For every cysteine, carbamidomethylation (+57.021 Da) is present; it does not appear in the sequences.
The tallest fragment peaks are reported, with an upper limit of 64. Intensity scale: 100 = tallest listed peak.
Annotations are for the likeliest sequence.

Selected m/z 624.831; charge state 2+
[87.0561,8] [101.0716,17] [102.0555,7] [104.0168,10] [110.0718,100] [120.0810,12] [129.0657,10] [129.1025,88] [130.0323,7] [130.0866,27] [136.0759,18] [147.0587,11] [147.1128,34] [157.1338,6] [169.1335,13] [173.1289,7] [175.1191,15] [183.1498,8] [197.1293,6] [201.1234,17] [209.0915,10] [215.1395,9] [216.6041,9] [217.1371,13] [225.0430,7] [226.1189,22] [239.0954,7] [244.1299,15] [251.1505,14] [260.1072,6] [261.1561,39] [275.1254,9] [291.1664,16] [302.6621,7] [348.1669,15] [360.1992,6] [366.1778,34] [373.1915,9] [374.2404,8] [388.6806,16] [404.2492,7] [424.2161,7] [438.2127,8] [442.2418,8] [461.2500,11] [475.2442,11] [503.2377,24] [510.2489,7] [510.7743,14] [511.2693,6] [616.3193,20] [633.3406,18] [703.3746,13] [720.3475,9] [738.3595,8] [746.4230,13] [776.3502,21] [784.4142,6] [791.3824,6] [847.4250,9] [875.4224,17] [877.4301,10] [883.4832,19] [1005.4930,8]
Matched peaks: 147.1128 (y1) | 261.1561 (y2) | 374.2404 (y3) | 633.3406 (y5) | 746.4230 (y6) | 883.4832 (y7) | 442.2418 (y7(2+)) | 510.7743 (y8(2+)) | 366.1778 (b3) | 503.2377 (b4) | 616.3193 (b5) | 776.3502 (b6) | 388.6806 (b6(2+)) | 875.4224 (b7) | 438.2127 (b7(2+)) | 129.1025 (y1-18) | 130.0866 (y1-17) | 244.1299 (y2-17) | 348.1669 (b3-18) | 201.1234 (a2) | 475.2442 (a4) | 847.4250 (a7) | 251.1505 (internal LH) | 260.1072 (internal CV) | 275.1254 (internal HH) | 373.1915 (internal ICV) | 510.2489 (internal HICV) | 87.0561 (imm(N)) | 110.0718 (imm(H))
Top candidate: DLHHICVLNK (0.99)
PTMs: only the fixed ones
Theoretical neutral mass: 1247.6445 Da
Share of listed intensity explained: 65%
Bonds covered: 8 of 9

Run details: Organism: Echinococcus multilocularis. The protein sample was treated with trypsin for digestion. Fragmentation type: HCD.